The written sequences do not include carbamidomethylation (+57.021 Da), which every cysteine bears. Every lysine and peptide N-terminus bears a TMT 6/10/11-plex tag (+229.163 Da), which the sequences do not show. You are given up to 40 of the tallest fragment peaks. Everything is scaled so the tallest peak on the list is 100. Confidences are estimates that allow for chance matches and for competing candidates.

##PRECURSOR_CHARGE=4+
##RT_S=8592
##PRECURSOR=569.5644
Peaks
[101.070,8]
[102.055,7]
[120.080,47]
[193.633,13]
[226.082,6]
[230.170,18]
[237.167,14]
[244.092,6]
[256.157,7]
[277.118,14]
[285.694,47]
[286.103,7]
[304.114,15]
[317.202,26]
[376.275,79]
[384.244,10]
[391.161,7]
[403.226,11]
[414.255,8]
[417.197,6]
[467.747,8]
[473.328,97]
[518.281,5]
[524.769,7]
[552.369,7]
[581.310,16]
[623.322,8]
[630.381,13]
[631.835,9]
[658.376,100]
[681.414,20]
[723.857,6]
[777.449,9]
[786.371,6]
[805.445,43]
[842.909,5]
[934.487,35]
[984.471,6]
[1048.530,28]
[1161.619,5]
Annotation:
| m/z | ion |
|---|---|
| 376.275 | y(1) +K |
| 473.328 | y(2) +P |
| 237.167 | y(2)^2 |
| 285.694 | y(3)^2 +P |
| 317.202 | b(1) +S |
| 414.255 | b(2) +P |
| 658.376 | b(4) +PF |
| 805.445 | b(5) +F |
| 934.487 | b(6) +E |
| 1048.530 | b(7) +N |
| 1161.619 | b(8) +L |
| 552.369 | y(3)-H2O |
| 681.414 | y(4)-NH3 |
| 630.381 | a(4) |
| 777.449 | a(5) |
| 226.082 | int EN-H2O |
| 244.092 | int EN |
| 277.118 | int FE |
| 286.103 | int TSD-H2O |
| 304.114 | int TSD |
| 391.161 | int FEN |
| 417.197 | int LTSD |
| 101.070 | immonium Q |
| 102.055 | immonium E |
| 120.080 | immonium F |
| 230.170 | tag ion |
Matches:
1. SPPFFENLTSDIQPPK (99%)
Modified residues: only the fixed ones
Chemical formula: C100[13C]8H165N21[15N]2O30
Theoretical neutral mass: 2274.2302 Da
Error: -0.7 ppm
Bond coverage: 10 of 15
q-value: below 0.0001
Species: Felis catus

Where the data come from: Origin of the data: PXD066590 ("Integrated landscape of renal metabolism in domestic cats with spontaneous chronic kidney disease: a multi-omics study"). Source organism: Felis catus. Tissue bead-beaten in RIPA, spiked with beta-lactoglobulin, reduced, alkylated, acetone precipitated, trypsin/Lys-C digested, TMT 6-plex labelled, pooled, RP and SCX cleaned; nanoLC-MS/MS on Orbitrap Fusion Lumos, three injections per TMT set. Sample conditions: material: kidney medulla. Enzymatic digestion was performed using trypsin. Run on Orbitrap Fusion Lumos.